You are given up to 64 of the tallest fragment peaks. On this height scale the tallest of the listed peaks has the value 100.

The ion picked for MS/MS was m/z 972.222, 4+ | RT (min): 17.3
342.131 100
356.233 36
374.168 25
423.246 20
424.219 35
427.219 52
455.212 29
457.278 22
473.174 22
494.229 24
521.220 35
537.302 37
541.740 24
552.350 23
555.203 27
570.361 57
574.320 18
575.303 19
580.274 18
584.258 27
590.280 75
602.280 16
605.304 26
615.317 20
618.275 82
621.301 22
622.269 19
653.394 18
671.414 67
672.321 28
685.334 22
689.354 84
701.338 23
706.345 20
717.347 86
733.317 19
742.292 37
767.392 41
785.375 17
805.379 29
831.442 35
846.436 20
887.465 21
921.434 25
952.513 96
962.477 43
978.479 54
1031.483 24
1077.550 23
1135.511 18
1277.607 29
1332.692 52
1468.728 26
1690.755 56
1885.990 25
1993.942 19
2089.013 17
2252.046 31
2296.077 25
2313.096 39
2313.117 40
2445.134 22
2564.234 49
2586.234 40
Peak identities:
- 424.219: y3 +NYK
- 537.302: y4 +L
- 767.392: y6 +TE
- 952.513: y8 +GK
- 2313.096: y19
- 356.233: b3 +KQV
- 457.278: b4 +T
- 570.361: b5 +L
- 671.414: b6 +T
- 831.442: b7 +C(cam)
- 978.479: b8 +M(ox)
- 1077.550: b9 +V
- 921.434: y15-17^2+
- 2296.077: y19-17
- 552.350: b5-18
- 653.394: b6-18
- 342.131: internal PED
- 455.212: internal PEDI
- 473.174: internal MPED
- 618.275: internal PEDIY
- 717.347: internal PEDIYV
Best hit: KQVTLTC(cam)M(ox)VTDFMPEDIYVEWTNNGKTELNYK at M+2 (0.45); else KQVTLTC(cam)M(ox)VTDFMPEDIYVEWTNN(deam)GKTELNYK at M+1 (0.30); else KQVTLTC(cam)MVTDFM(ox)PEDIYVEWTNNGKTELNYK at M+2 (0.10)
Precursor neutral mass: 3884.859 Da (M+2 peak)

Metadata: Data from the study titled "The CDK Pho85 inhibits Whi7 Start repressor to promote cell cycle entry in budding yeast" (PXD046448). Taxonomy: Saccharomyces cerevisiae. Conditions of this sample: genotype: wild type. The digesting enzyme was trypsin.